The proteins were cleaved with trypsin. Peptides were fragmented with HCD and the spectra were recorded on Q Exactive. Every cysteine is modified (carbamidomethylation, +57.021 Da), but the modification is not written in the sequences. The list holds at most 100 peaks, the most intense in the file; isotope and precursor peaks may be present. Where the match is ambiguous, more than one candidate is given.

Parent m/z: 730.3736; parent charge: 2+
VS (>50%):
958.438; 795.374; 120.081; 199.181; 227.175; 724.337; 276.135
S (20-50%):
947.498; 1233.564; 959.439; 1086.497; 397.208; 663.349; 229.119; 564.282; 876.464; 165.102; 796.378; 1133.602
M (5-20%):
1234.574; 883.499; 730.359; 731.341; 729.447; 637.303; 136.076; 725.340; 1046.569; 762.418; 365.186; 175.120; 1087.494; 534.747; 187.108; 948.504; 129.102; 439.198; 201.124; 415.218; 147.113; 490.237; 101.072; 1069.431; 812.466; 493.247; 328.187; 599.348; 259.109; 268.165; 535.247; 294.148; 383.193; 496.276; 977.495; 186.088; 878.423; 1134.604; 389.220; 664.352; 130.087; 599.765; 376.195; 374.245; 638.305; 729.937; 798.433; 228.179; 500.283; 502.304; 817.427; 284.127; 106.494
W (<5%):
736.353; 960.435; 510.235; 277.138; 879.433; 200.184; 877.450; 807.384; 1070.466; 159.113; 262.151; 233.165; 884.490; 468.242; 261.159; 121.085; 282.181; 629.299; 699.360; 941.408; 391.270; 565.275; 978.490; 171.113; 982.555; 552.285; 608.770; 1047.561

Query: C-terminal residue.
Arginine, i.e. R.

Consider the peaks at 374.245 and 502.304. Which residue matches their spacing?
They sit 128.059 apart, and that matches glutamine (Q) (residue mass 128.059).

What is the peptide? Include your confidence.
LIFQYASFNNSR, confident, 99%

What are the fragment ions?
101.072 imm. Q; 120.081 imm. F; 121.085 imm. F isotope; 136.076 imm. Y; 175.120 y1; 199.181 a2; 200.184 a2 isotope; 227.175 b2; 228.179 b2 isotope; 233.165 IF-CO internal; 261.159 IF internal; 262.151 y2; 276.135 FQ internal; 277.138 FQ internal isotope; 374.245 b3; 376.195 y3; 389.220 IFQ internal; 439.198 FQY internal; 490.237 y4; 502.304 b4; 510.235 FQYA internal; 534.747 y9-H2O 2+; 535.247 y9-H2O 2+ isotope; 552.285 IFQY internal; 608.770 y10-NH3 2+; 637.303 y5; 638.305 y5 isotope; 724.337 y6; 725.340 y6 isotope; 795.374 y7; 796.378 y7 isotope; 941.408 y8-NH3; 958.438 y8; 959.439 y8 isotope; 960.435 y8 2nd isotope; 1086.497 y9; 1087.494 y9 isotope; 1233.564 y10; 1234.574 y10 isotope
Looks chimeric with: LDVSVANVVAQAM[Oxidation]K/2 at m/z 730.89, with 147.113 y1; 229.119 b2; 294.148 y2; 328.187 b3; 365.186 y3; 415.218 b4; 493.247 y4; 564.282 y5; 663.349 y6; 762.418 y7; 798.433 b8; 876.464 y8; 947.498 y9; 1046.569 y10; 1133.602 y11